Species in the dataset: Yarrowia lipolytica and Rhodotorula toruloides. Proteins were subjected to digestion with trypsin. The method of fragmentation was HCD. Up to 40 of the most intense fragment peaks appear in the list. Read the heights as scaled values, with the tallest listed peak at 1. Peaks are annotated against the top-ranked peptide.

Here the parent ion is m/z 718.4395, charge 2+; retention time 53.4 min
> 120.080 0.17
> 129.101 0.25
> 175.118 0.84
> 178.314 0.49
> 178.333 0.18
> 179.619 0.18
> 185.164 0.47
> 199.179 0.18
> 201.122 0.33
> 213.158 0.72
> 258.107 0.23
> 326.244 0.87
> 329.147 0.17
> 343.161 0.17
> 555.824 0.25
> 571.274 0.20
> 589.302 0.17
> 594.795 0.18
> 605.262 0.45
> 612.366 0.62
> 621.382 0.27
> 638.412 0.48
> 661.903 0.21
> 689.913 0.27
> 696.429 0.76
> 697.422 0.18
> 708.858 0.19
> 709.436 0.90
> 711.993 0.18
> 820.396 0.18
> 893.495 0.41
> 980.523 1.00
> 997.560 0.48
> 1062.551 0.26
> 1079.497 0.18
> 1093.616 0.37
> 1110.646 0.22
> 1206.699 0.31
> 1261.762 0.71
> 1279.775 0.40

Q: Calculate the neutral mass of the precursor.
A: 1434.864 Da [(m/z − 1.00728) × 2].

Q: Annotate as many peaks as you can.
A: y1 +R at 175.118, y5 at 638.412, y9 at 997.560, y10 +I at 1110.646, y10²⁺ at 555.824, y11²⁺ +L at 612.366, y12²⁺ +V at 661.903, b2 +LV at 213.158, b3 +L at 326.244, b7 at 697.422, b12 at 1261.762, y5-NH3 at 621.382, y8-NH3 at 893.495, y9-NH3 at 980.523, y10-NH3 at 1093.616, y11-NH3 at 1206.699, a2 at 185.164, precursor-H2O²⁺ at 709.436, internal-IS at 201.122

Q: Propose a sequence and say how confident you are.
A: LVLISGNTPPLRR (99%)

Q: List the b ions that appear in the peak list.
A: b2, b3, b7 and b12.

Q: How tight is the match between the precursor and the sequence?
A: m/z (calc) = 718.4408; error = -1.8 ppm.